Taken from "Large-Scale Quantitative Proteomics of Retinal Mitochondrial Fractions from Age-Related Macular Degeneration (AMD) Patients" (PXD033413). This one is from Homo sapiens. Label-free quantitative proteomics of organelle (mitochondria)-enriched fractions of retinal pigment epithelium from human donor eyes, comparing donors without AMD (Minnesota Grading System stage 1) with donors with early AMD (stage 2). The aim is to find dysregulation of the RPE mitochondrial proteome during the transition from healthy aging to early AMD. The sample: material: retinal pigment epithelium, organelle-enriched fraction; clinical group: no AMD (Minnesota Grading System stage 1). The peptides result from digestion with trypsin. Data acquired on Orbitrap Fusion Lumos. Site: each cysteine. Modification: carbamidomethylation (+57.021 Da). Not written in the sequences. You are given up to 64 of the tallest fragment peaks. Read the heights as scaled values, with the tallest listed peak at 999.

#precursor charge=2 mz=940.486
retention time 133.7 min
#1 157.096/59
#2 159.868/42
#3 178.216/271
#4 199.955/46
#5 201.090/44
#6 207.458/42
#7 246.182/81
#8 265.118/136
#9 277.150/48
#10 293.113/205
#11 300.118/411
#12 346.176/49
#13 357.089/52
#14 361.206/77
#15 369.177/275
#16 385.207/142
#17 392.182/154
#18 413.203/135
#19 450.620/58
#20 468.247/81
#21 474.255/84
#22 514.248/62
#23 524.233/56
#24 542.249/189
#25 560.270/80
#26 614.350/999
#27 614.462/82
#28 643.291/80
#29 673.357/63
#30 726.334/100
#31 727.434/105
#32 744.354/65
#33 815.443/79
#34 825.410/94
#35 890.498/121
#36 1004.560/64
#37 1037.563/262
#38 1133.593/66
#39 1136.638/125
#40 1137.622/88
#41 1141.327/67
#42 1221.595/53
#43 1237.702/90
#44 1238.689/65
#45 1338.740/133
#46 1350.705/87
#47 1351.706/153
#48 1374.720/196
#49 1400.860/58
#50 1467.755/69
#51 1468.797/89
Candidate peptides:
  PSDLETTVFYIPGVDVK, 0.99
Calculated mass: 1878.9615 Da
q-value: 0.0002
Source protein: Bridge-like lipid transfer protein family member 1 (BLTP1, Q2LD37)
Location: 3866-3882
Organism: Homo sapiens
Precursor neutral mass: 1878.957 Da
Peak labels:
- a2, 157.096
- y2, 246.182
- b3, 300.118
- y3, 361.206
- internal PGVD, 369.177
- a4, 385.207
- b4, 413.203
- internal PGVDV, 468.247
- a5, 514.248
- b5-18, 524.233
- b5, 542.249
- y6, 614.350
- b6, 643.291
- b7-18, 726.334
- y7, 727.434
- b7, 744.354
- b8-18, 825.410
- y8, 890.498
- y9, 1037.563
- y10, 1136.638
- y11, 1237.702
- y12, 1338.740
- y13, 1467.755